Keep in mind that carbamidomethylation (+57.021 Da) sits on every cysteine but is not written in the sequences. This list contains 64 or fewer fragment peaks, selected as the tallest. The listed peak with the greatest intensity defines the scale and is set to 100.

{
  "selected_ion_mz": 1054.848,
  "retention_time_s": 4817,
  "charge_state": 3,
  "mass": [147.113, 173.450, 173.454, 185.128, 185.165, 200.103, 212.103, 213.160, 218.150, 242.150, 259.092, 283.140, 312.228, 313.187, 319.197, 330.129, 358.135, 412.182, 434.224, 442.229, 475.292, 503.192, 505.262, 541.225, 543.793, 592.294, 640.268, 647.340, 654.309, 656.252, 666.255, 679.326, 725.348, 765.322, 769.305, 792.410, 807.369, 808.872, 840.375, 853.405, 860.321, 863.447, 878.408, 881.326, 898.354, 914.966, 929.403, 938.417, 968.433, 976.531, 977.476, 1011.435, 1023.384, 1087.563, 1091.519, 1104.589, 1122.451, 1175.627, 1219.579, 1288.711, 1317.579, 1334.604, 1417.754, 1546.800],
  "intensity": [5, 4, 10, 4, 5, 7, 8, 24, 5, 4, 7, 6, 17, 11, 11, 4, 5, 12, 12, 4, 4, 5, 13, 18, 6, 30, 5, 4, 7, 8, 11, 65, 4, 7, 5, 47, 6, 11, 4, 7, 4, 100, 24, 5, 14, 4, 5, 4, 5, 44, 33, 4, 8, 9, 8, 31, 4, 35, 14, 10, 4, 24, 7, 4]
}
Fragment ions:
147.113: y1
218.150: y2
319.197: y3
434.224: y4
505.262: y5
592.294: y6
679.326: y7
792.410: y8
863.447: y9
976.531: y10
1104.589: y11
1175.627: y12
1288.711: y13
1417.754: y14
1546.800: y15
914.966: y18++
213.160: b2
312.228: b3
475.292: b4
647.340: b6
807.369: b7
878.408: b8
977.476: b9
1091.519: b10
1219.579: b11
1334.604: b12
1087.563: y11-NH3
543.793: y11-H2O++
1317.579: b12-NH3
185.165: a2
185.128: internal LA
200.103: internal AQ
212.103: internal PN
242.150: internal QI
259.092: internal EE
283.140: internal PNA
313.187: internal LAQ
330.129: internal AEE
358.135: internal NQD
412.182: internal PNAE
442.229: internal ELAQ
541.225: internal PNAEE
654.309: internal PNAEEL
Candidate: VLVYGDCAVNQDPNAEELAQIAISSADTAK
Reliability: near certain
Modified residues: only the fixed ones | Chemical formula: C134H216N36O50S | Calculated mass: 3161.5187 Da | Share of listed intensity explained: 84%

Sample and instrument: Organisms in this study: Sulfurospirillum multivorans and Sulfurospirillum cavolei NBRC 109482. Sample details: material: cells; extract: crude extract, short SDS gel cleanup. Digestion was done with trypsin. Recorded with HCD fragmentation (instrument: Orbitrap Fusion).